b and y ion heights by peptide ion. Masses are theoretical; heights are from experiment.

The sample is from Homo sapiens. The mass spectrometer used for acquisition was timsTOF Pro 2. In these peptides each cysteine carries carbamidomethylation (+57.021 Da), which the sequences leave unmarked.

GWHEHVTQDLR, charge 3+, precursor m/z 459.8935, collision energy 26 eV
- moz=244.108, intensity=0.22, ion=b2
- moz=288.203, intensity=0.88, ion=y2
- moz=316.672, intensity=0.49, ion=y5++
- moz=324.138, intensity=0.60, ion=b5++
- moz=373.672, intensity=0.29, ion=b6++
- moz=381.167, intensity=0.80, ion=b3
- moz=403.230, intensity=0.34, ion=y3
- moz=424.196, intensity=0.45, ion=b7++
- moz=434.735, intensity=0.34, ion=y7++
- moz=499.257, intensity=0.42, ion=y8++
- moz=510.210, intensity=0.11, ion=b4
- moz=531.289, intensity=0.67, ion=y4
- moz=545.739, intensity=0.09, ion=b9++
- moz=567.786, intensity=0.42, ion=y9++
- moz=602.281, intensity=0.35, ion=b10++
- moz=632.336, intensity=1.00, ion=y5
- moz=647.268, intensity=0.23, ion=b5
- moz=731.405, intensity=0.26, ion=y6
- moz=847.385, intensity=0.22, ion=b7
- moz=868.464, intensity=0.30, ion=y7
- moz=997.506, intensity=0.08, ion=y8

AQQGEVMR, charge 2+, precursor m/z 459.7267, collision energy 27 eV
- moz=200.103, intensity=0.09, ion=b2
- moz=306.159, intensity=0.22, ion=y2
- moz=328.162, intensity=0.08, ion=b3
- moz=385.183, intensity=0.12, ion=b4
- moz=405.228, intensity=0.44, ion=y3
- moz=514.226, intensity=0.12, ion=b5
- moz=534.270, intensity=0.13, ion=y4
- moz=591.292, intensity=0.85, ion=y5
- moz=719.350, intensity=1.00, ion=y6

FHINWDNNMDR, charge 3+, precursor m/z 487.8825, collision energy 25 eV
- moz=285.135, intensity=0.87, ion=b2
- moz=290.146, intensity=0.60, ion=y2
- moz=398.219, intensity=0.63, ion=b3
- moz=421.186, intensity=1.00, ion=y3
- moz=512.262, intensity=0.65, ion=b4
- moz=535.229, intensity=0.58, ion=y4
- moz=586.751, intensity=0.71, ion=b9++
- moz=649.272, intensity=0.65, ion=y5
- moz=657.786, intensity=0.67, ion=y10++
- moz=698.341, intensity=0.27, ion=b5
- moz=764.299, intensity=0.36, ion=y6
- moz=813.368, intensity=0.48, ion=b6
- moz=927.411, intensity=0.31, ion=b7

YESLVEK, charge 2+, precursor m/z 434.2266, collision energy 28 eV
- moz=276.155, intensity=0.40, ion=y2
- moz=293.113, intensity=0.33, ion=b2
- moz=375.224, intensity=0.79, ion=y3
- moz=380.145, intensity=0.16, ion=b3
- moz=488.308, intensity=0.32, ion=y4
- moz=493.229, intensity=0.10, ion=b4
- moz=575.340, intensity=0.59, ion=y5
- moz=704.383, intensity=1.00, ion=y6

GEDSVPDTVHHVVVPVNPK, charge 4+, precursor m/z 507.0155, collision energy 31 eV
- moz=244.166, intensity=1.00, ion=y2
- moz=302.098, intensity=0.60, ion=b3
- moz=358.208, intensity=0.11, ion=y3
- moz=457.277, intensity=0.19, ion=y4
- moz=554.330, intensity=0.12, ion=y5
- moz=563.330, intensity=0.47, ion=y10++
- moz=653.398, intensity=0.41, ion=y6
- moz=663.388, intensity=0.37, ion=y12++
- moz=752.466, intensity=0.54, ion=y7
- moz=769.428, intensity=0.65, ion=y14++
- moz=851.535, intensity=0.22, ion=y8
- moz=984.513, intensity=0.20, ion=y18++